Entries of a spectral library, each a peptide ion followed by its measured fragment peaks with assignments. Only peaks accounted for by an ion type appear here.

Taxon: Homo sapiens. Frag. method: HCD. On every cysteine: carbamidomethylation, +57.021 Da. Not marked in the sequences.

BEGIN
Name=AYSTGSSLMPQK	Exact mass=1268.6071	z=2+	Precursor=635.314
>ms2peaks
104.05[147] imm. M
129.10[228] y1-H2O
130.09[130] y1-NH3
136.08[999] imm. Y
147.11[226] y1
161.09[24] int(ST-CO)
171.08[29] int(ST-H2O)
183.11[24] int(SL-H2O)
189.09[25] int(ST)
201.12[74] int(SL)
207.11[654] a2
226.12[147] int(PQ)
235.11[234] b2
275.17[23] y2
304.13[38] b3-H2O
322.14[27] b3
354.21[23] y3-H2O
372.23[647] y3
503.27[126] y4
509.26[34] y10-H2O^2+
703.38[27] y6
790.41[74] y7
847.44[190] y8
1035.51[154] y10
END
Match confidence: 0.99

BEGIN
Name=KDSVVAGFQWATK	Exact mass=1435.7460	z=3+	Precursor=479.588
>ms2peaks
101.07[111] imm. Q
120.08[999] imm. F
129.10[804] y1-H2O
130.09[183] y1-NH3
147.11[278] y1
159.09[99] imm. W
226.12[103] b2-H2O
244.13[237] b2
248.16[145] y2
276.13[72] int(AGF)
319.20[104] y3
430.23[190] b4
505.28[227] y4
511.29[66] b5-H2O
529.29[258] b5
616.31[146] y5-NH3
633.33[145] y5
657.35[143] b7
837.42[159] y7
END
Match confidence: 0.99

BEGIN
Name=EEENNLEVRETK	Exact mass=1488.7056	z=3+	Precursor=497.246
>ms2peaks
102.06[999] a1
129.10[876] y1-H2O
130.09[555] y1-NH3
147.11[738] y1
226.08[217] int(EN-H2O)
229.09[194] int(NN)
230.15[86] y2-H2O
231.10[374] a2
241.08[915] b2-H2O
244.09[73] int(EN)
248.16[743] y2
259.09[108] b2
316.69[468] y5^2+
372.21[298] y6-H2O^2+
381.21[400] y6^2+
437.76[570] y7^2+
486.26[221] y8-NH3^2+
494.78[367] y8^2+
514.26[69] int(EVRE)
533.31[203] y4
543.28[327] y9-NH3^2+
551.80[515] y9^2+
607.32[412] y10-H2O^2+
607.81[640] y10-NH3^2+
616.32[426] y10^2+
632.38[566] y5
743.41[142] y6-H2O
744.39[83] y6-NH3
761.42[694] y6
874.50[232] y7
END
Match confidence: 0.99